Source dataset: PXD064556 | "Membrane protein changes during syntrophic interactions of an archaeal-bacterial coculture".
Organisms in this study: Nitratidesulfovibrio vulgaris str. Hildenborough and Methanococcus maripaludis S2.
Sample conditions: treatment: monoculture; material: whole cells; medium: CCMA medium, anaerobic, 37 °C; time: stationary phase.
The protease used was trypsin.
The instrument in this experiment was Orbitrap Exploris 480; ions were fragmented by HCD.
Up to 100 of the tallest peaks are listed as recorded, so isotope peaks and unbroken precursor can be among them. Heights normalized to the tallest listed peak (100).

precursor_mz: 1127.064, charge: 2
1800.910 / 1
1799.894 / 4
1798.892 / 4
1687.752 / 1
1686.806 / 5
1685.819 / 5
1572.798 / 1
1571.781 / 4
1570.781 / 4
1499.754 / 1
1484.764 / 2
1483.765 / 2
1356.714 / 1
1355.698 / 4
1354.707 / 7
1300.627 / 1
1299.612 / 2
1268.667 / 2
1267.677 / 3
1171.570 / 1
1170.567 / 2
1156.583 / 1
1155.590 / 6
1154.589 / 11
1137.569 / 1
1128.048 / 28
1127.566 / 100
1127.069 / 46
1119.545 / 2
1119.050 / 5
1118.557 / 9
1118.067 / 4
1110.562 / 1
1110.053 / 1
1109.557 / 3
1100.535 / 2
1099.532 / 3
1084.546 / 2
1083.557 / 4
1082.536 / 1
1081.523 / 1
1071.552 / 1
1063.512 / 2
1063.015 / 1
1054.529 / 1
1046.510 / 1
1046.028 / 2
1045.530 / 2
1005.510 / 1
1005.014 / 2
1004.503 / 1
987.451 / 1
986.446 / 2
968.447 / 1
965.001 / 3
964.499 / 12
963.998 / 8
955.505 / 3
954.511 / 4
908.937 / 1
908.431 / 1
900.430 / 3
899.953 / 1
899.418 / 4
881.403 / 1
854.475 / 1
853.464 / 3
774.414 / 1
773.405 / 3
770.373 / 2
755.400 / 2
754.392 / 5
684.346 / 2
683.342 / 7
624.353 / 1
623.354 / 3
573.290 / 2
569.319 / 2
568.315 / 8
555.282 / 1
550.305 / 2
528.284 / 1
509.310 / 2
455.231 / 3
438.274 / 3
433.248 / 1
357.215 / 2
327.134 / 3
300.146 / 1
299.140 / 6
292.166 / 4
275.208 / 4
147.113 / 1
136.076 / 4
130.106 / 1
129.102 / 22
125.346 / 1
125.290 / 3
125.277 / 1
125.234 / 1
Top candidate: YYKLDSESIAETVMNAYKK
Confidence in the match: 0.99
Mods: none
Formula: C101H157N23O33S
Calculated monoisotopic mass: 2252.1035 Da
Backbone bonds with an ion: 18 of 18
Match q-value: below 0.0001
Protein match: Transketoloase, C terminal half (MMP1113, Q6LY78)
Position in protein: 294-312
Organism: Methanococcus maripaludis
Observed mass: 2252.113 Da
Order not fixed by the main ion series: none
Annotation: y1+ 147.113 | y2+ 275.208 | y3+ 438.274 | y4+ 509.310 | y5+ 623.354 | y6+ 754.392 | y7+ 853.464 | y8+ 954.511 | y9+ 1083.557 | y10+ 1154.589 | y11+ 1267.677 | y12+ 1354.707 | y13+ 1483.765 | y14+ 1570.781 | y15+ 1685.819 | y16+ 1798.892 | y16++ 899.953 | y17++ 963.998 | y18++ 1045.530 | b2+ 327.134 | b3+ 455.231 | b4+ 568.315 | b5+ 683.342 | b6+ 770.373 | b7+ 899.418 | b8+ 986.446 | b9+ 1099.532 | b10+ 1170.567 | b11+ 1299.612 | b16++ 908.431 | y1-H2O+ 129.102 | y10-NH3+ 1137.569 | b4-H2O+ 550.305 | b7-H2O+ 881.403 | b8-H2O+ 968.447 | b9-H2O+ 1081.523 | a2+ 299.140 | precursor-H2O++ 1118.067 | precursor-NH3++ 1118.557 | precursor++ 1127.069 | internal YK 292.166 | internal KLD 357.215 | imm. Y 136.076 | y1-H2O+ iso1 130.106 | a2+ iso1 300.146 | b4+ iso1 569.319 | y5+ iso1 624.353 | b5+ iso1 684.346 | y6+ iso1 755.400 | y7+ iso1 854.475 | b7+ iso1 900.430 | b16++ iso1 908.937 | y17++ iso1 964.499 | y17++ iso2 965.001 | b8+ iso1 987.451 | y18++ iso1 1046.028 | b9+ iso1 1100.535 | precursor-NH3++ iso1 1119.050 | precursor-NH3++ iso2 1119.545 | precursor++ iso1 1127.566 | y10+ iso1 1155.590 | y10+ iso2 1156.583 | b10+ iso1 1171.570 | y13+ iso1 1484.764 | y14+ iso1 1571.781 | y16+ iso1 1799.894 | y16+ iso2 1800.910